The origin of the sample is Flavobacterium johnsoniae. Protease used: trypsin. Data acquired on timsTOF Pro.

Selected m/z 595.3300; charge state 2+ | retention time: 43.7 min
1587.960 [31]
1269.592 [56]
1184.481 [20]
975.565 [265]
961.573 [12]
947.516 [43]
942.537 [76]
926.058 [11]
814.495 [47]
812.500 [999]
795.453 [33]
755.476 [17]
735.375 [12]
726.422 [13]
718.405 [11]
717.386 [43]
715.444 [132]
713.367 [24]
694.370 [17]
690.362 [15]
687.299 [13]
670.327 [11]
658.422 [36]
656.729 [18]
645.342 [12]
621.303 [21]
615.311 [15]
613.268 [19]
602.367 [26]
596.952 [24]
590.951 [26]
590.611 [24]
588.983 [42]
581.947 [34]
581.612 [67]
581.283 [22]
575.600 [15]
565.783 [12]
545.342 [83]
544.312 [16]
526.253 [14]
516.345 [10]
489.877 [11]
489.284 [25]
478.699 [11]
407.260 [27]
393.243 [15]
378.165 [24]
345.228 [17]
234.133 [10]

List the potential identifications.
DVYPGLSLGLR
Assignment confidence: near certain, 99%

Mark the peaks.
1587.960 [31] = ?
1269.592 [56] = ?
1184.481 [20] = ?
975.565 [265] = y9+
961.573 [12] = ?
947.516 [43] = ?
942.537 [76] = ?
926.058 [11] = ?
814.495 [47] = ?
812.500 [999] = y8+
795.453 [33] = ?
755.476 [17] = ?
735.375 [12] = ?
726.422 [13] = ?
718.405 [11] = ?
717.386 [43] = ?
715.444 [132] = y7+
713.367 [24] = ?
694.370 [17] = ?
690.362 [15] = ?
687.299 [13] = ?
670.327 [11] = ?
658.422 [36] = y6+
656.729 [18] = ?
645.342 [12] = ?
621.303 [21] = ?
615.311 [15] = ?
613.268 [19] = ?
602.367 [26] = ?
596.952 [24] = ?
590.951 [26] = ?
590.611 [24] = ?
588.983 [42] = ?
581.947 [34] = ?
581.612 [67] = ?
581.283 [22] = ?
575.600 [15] = ?
565.783 [12] = ?
545.342 [83] = y5+
544.312 [16] = ?
526.253 [14] = ?
516.345 [10] = ?
489.877 [11] = ?
489.284 [25] = ?
478.699 [11] = ?
407.260 [27] = ?
393.243 [15] = ?
378.165 [24] = b3+
345.228 [17] = y3+
234.133 [10] = ?

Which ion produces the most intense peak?
The ion observed at m/z 812.500 is y8+. It represents the last 8 residues (PGLSLGLR), charge 1+.